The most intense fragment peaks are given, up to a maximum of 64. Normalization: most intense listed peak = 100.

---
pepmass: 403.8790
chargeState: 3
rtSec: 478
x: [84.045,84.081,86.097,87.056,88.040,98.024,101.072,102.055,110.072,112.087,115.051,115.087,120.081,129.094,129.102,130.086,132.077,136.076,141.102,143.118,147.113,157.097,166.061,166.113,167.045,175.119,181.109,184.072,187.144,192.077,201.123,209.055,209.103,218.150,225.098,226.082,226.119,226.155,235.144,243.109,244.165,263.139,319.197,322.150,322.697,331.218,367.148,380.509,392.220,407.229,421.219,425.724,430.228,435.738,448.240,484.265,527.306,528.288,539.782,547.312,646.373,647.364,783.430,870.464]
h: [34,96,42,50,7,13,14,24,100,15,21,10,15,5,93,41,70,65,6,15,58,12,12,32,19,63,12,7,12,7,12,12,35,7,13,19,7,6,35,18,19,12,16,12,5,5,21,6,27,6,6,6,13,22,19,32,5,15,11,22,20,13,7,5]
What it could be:
- NQPSHVVETAK | secure, 99%
PTMs: none
Chemical formula: C51H84N16O18
Monoisotopic mass: 1208.6149 Da
Precursor error: +0.2 ppm
Share of listed intensity explained: 54%
Cleavages seen: 9 of 10
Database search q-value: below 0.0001
Source protein: Hydrolase, TatD family (MXAN_2806, Q1D8K0)
Organism: Myxococcus xanthus
Marked peaks:
- 147.113: y1+
- 218.150: y2+
- 319.197: y3+
- 448.240: y4+
- 547.312: y5+
- 646.373: y6+
- 783.430: y7+
- 392.220: y7++
- 870.464: y8+
- 435.738: y8++
- 484.265: y9++
- 243.109: b2+
- 129.102: y1-H2O+
- 130.086: y1-NH3+
- 201.123: y2-NH3+
- 430.228: y4-H2O+
- 539.782: y10-NH3++
- 225.098: b2-H2O+
- 226.082: b2-NH3+
- 322.150: b3-H2O+
- 87.056: a1+
- 421.219: int PSHV
- 84.045: Imm-E-H2O
- 84.081: Imm-K-NH3
- 101.072: Imm-Q
- 102.055: Imm-E
- 110.072: Imm-H

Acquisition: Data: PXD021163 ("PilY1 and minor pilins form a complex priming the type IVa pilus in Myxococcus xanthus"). The sample was prepared from Myxococcus xanthus DK 1622. The sample: strain: DK1622 derivative. The enzyme used for digestion was trypsin. Instrument | Q Exactive.